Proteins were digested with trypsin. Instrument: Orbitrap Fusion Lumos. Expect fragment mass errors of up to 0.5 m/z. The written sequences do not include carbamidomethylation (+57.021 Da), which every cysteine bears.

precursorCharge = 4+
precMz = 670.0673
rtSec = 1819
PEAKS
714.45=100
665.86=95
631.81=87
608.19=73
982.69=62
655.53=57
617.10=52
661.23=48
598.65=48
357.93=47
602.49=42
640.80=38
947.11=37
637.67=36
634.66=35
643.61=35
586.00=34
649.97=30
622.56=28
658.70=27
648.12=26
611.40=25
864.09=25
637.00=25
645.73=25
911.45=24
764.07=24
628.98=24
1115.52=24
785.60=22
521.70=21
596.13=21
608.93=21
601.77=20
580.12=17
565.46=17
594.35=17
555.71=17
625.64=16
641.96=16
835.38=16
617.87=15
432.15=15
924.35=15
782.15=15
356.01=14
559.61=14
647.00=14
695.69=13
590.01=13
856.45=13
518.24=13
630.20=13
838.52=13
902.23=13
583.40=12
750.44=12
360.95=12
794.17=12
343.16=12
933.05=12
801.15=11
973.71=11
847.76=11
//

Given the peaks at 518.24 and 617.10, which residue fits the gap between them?
It works out to 98.86, which fits valine (V) (residue mass 99.07).

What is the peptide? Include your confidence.
SSTASRCIHDHHCGSQAAPVKQSR (confidence 99%)

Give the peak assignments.
518.24 y4 | 617.10 y5 | 714.45 y6 | 357.93 y6++ | 785.60 y7 | 856.45 y8 | 782.15 y14++ | 643.61 y17+++ | 750.44 b7 | 1115.52 b10 | 695.69 b12++ | 911.45 b16++ | 608.19 b16+++ | 947.11 b17++ | 631.81 b17+++ | 982.69 b18++ | 655.53 b18+++ | 838.52 y8-H2O or b15-H2O++ | 665.86 p-H2O++++

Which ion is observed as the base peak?
For m/z 714.45, the assignment is y6: the last 6 residues (PVKQSR), charge 1+.

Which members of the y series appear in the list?
y4, y5, y6, y7, y8, y14 and y17.

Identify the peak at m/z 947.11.
m/z 947.11 is identified as b17++, representing the first 17 residues (SSTASRCIHDHHCGSQA), charge 2+.